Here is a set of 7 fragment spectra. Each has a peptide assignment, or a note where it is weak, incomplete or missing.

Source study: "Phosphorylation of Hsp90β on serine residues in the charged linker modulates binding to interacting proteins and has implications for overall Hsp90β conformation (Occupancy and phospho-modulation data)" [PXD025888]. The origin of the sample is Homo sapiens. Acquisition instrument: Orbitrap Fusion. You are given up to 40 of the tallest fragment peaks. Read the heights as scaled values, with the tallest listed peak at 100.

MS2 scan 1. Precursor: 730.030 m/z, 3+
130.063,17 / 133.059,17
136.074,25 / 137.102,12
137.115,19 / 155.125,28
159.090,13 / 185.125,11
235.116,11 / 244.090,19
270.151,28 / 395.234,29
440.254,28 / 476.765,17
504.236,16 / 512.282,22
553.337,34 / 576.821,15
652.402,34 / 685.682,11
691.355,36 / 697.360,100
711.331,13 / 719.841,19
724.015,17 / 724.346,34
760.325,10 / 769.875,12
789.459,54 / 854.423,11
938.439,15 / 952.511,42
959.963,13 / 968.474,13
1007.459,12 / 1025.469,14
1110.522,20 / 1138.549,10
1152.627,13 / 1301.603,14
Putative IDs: {"QR(+10.01)SLS(+79.97)TSGESLYHVLGLDK(+8.01)": 0.30, "QR(+10.01)S(+79.97)LSTSGESLYHVLGLDK(+8.01)": 0.30, "QR(+10.01)SLSTS(+79.97)GESLYHVLGLDK(+8.01)": 0.25, "QR(+10.01)SLST(+79.97)SGESLYHVLGLDK(+8.01)": 0.10}
Precursor neutral mass: 2187.068 Da
Peaks accounted for for the first candidate:
155.125,y1
270.151,y2
440.254,y4
553.337,y5
652.402,y6
789.459,y7
395.234,y7^2+
476.765,y8^2+
1152.627,y10
576.821,y10^2+
959.963,b17^2+
137.115,y1-18
938.439,b9-98
1025.469,b10-98
1138.549,b11-98
719.841,b13-98^2+
854.423,b16-98^2+
968.474,b18-98^2+
697.360,p-98^3+
724.015,p-18^3+
724.346,p-17^3+
136.074,Y immonium

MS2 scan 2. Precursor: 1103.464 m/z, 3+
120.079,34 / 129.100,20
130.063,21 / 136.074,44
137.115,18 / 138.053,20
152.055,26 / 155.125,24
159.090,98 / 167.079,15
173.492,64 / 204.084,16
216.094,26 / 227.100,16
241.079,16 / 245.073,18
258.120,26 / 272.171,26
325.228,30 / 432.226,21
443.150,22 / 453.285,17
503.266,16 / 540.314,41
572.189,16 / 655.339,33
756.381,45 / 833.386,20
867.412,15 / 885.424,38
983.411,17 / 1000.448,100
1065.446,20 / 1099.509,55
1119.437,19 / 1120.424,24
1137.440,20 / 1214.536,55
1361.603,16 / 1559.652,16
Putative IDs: unidentified
Precursor neutral mass: 3307.370 Da

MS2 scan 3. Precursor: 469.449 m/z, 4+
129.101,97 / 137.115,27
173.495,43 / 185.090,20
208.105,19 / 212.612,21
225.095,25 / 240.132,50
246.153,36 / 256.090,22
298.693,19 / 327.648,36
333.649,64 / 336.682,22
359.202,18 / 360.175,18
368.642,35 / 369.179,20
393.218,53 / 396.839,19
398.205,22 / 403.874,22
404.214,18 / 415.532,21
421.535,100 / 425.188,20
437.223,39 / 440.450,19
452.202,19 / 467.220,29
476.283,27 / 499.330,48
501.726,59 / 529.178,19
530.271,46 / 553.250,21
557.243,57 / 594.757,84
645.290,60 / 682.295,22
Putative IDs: {"EKETTGES(+79.97)C(+57.02)KDHFAR": 0.98}
Elemental formula: C73H116N23O31PS
Precursor neutral mass: 1873.767 Da
Order taken from the database: E1-S8, C9-K10, A14-R15
Peaks accounted for:
246.153,y2
393.218,y3
530.271,y4
645.290,y5
467.220,y7^2+
501.726,y8-98^2+
594.757,y10-98^2+
240.132,b2-18
369.179,b3-18
185.090,b3-18^2+
359.202,a3

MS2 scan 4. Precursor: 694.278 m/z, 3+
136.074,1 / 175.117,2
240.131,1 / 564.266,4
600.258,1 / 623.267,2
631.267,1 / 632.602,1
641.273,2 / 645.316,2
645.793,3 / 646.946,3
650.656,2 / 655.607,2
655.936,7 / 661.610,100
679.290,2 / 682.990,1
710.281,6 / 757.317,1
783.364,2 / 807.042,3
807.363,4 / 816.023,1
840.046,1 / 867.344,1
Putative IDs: none found
Precursor neutral mass: 2079.812 Da

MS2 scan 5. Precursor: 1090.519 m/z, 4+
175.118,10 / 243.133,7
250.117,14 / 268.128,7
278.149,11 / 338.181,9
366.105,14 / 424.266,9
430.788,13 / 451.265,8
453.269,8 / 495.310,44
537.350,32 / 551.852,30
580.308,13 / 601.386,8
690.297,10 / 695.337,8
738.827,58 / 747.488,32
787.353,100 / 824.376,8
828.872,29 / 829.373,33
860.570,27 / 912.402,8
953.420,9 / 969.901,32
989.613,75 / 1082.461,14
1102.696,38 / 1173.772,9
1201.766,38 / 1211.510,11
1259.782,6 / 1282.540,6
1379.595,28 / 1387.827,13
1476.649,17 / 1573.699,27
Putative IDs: {"RPAVLPLLELVGESGNNTSTDGSLPST(+79.97)PPPAEEEEDELYR": 0.60, "RPAVLPLLELVGESGNNTSTDGSLPS(+79.97)TPPPAEEEEDELYR": 0.10, "RPAVLPLLELVGESGNNTSTDGS(+79.97)LPSTPPPAEEEEDELYR": 0.05, "RPAVLPLLELVGESGNNTS(+79.97)TDGSLPSTPPPAEEEEDELYR": 0.05}
Precursor neutral mass: 4358.047 Da
Peaks accounted for for the first candidate:
175.118,y1
338.181,y2
451.265,y3
580.308,y4
695.337,y5
824.376,y6
953.420,y7
1082.461,y8
1211.510,y9
1282.540,y10
1379.595,y11
690.297,y11^2+
1476.649,y12
738.827,y12^2+
1573.699,y13
787.353,y13^2+
969.901,y16^2+
424.266,b4
537.350,b5
747.488,b7
860.570,b8
430.788,b8^2+
989.613,b9
495.310,b9^2+
1102.696,b10
551.852,b10^2+
1201.766,b11
601.386,b11^2+
1387.827,b13
828.872,y14-98^2+
1173.772,a11
243.133,int(LE)
366.105,int(PST(+79.97))
453.269,int(PLLE)
829.373,y14-98^2+ 13C

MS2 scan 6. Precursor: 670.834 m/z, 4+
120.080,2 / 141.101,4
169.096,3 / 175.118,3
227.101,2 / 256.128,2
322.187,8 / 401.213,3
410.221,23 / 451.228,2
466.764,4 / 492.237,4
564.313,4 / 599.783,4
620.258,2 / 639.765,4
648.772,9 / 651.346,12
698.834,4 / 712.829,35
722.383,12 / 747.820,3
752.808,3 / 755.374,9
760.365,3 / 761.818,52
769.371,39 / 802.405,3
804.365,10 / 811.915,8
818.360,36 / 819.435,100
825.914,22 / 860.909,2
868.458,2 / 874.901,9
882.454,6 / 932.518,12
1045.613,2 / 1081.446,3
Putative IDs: {"RQES(+79.97)RTQDASGPELILPASIEFR": 0.70, "RQESRT(+79.97)QDASGPELILPASIEFR": 0.30}
Precursor neutral mass: 2679.307 Da
Peaks accounted for for the first candidate:
175.118,y1
322.187,y2
451.228,y3
564.313,y4
651.346,y5
722.383,y6
819.435,y7
410.221,y7^2+
932.518,y8
466.764,y8^2+
1045.613,y9
1081.446,b8
620.258,b10^2+
648.772,b11^2+
761.818,b13^2+
818.360,b14^2+
874.901,b15^2+
802.405,y7-17
401.213,y7-18^2+
492.237,b8-98^2+
599.783,b11-98^2+
639.765,b11-18^2+
712.829,b13-98^2+
752.808,b13-18^2+
769.371,b14-98^2+
825.914,b15-98^2+
882.454,b16-98^2+
141.101,int(PA-28)
169.096,int(PA)
227.101,int(PE)
256.128,int(PAS)
120.080,F immonium

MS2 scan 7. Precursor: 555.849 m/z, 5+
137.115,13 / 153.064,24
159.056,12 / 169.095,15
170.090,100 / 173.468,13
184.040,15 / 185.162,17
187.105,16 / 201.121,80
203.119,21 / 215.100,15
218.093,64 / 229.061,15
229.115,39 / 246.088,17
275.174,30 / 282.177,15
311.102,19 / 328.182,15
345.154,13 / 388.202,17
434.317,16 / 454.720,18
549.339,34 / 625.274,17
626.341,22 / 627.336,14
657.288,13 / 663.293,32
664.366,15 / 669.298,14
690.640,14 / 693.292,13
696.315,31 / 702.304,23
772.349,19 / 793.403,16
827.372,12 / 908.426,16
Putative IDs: no peptide assigned
Precursor neutral mass: 2774.209 Da